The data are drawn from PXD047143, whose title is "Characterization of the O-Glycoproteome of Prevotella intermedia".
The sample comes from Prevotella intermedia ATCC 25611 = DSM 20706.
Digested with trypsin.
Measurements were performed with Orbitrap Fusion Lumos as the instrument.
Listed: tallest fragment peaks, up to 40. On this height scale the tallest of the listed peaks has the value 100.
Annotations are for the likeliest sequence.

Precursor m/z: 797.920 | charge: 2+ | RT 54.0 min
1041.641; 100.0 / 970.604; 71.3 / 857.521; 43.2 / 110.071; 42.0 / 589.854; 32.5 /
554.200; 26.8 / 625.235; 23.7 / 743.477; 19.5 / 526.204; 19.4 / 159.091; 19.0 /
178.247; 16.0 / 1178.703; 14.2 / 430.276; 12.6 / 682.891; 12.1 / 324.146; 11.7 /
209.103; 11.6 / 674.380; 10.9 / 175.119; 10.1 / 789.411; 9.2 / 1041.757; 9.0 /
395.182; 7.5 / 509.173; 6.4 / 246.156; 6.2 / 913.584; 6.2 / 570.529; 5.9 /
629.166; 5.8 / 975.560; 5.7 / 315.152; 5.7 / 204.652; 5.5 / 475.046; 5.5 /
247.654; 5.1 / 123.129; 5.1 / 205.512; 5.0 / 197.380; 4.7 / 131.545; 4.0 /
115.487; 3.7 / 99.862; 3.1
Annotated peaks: y1 = 175.119; y2 = 246.156; y4 = 430.276; y7 = 743.477; y8 = 857.521; y9 = 970.604; y10 = 1041.641; y11 = 1178.703; y11^2+ = 589.854; y12^2+ = 682.891; b4 = 554.200; b5 = 625.235; y12-NH3^2+ = 674.380; a4 = 526.204; p-NH3^2+ = 789.411; int HA = 209.103; int WH = 324.146; int WHA = 395.182; imm. H = 110.071; imm. W = 159.091
Best hit: DDWHALNSLIALAR (confidence 99%)
Elemental formula: C71H111N21O21 | Matched intensity: 83% | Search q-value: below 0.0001 | Measured neutral mass: 1593.825 Da | Stretches of unproven order: S8-I10, A11-L12